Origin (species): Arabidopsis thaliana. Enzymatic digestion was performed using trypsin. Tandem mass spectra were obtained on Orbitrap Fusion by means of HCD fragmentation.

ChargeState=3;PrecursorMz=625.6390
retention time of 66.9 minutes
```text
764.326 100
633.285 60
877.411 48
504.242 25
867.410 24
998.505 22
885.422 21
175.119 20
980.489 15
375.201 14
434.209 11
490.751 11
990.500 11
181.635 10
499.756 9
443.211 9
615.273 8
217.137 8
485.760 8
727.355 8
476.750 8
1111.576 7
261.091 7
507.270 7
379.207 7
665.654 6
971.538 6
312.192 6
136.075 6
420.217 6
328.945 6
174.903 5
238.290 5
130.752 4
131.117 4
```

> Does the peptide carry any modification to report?
No modification to report.

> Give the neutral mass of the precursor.
1873.895 Da; that is (m/z − 1.00728) times 3.

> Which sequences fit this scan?
* LQHQGYGTLLMEEAER | 99%

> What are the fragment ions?
  136.075 immonium Y
  175.119 y1
  261.091 internal ME
  375.201 y3
  379.207 b3
  434.209 b8-H2O++
  443.211 b8++
  490.751 b9-H2O++
  499.756 b9++
  504.242 y4
  507.270 b4
  615.273 y5-H2O
  633.285 y5
  727.355 b6
  764.326 y6
  867.410 b8-H2O
  877.411 y7
  885.422 b8
  980.489 b9-H2O
  990.500 y8
  998.505 b9